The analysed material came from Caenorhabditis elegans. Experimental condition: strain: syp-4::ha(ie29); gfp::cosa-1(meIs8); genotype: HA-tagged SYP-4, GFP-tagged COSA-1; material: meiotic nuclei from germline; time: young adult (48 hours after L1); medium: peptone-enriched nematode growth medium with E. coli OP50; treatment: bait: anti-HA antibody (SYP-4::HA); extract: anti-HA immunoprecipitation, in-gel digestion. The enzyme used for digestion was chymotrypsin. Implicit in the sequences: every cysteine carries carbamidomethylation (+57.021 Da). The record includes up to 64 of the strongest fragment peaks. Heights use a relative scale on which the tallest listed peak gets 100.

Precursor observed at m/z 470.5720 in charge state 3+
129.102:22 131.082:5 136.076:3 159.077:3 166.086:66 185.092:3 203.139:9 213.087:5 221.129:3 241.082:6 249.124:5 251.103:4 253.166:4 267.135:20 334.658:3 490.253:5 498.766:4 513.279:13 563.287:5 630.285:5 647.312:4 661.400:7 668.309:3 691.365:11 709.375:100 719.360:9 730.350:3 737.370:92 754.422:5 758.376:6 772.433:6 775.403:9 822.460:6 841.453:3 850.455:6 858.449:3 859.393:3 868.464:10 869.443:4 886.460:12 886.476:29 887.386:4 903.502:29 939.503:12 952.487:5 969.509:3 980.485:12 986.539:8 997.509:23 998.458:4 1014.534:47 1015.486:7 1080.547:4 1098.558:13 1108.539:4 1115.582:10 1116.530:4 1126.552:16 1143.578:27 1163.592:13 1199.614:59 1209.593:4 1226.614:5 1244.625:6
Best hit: KKERETNQETF 99%
Mods: none
Chemical formula: C59H96N18O22
Calculated monoisotopic mass: 1408.6947 Da
Precursor mass error: -0.3 ppm
Matched intensity: 38%
Bonds covered: 6 of 10
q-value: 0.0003
Taxon: Caenorhabditis elegans
Neutral mass: 1408.694 Da
Marked peaks: 129.102 (b2 2+), 166.086 (y1), 249.124 (y2-H2O), 267.135 (y2), 498.766 (b8-H2O 2+), 563.287 (b9-H2O 2+), 754.422 (b6-H2O), 772.433 (b6), 868.464 (b7-H2O), 869.443 (b7-NH3), 886.476 (b7), 986.539 (a8), 997.509 (b8-NH3), 1014.534 (b8), 1115.582 (a9), 1126.552 (b9-NH3), 1143.578 (b9), 1226.614 (b10-H2O), 1244.625 (b10)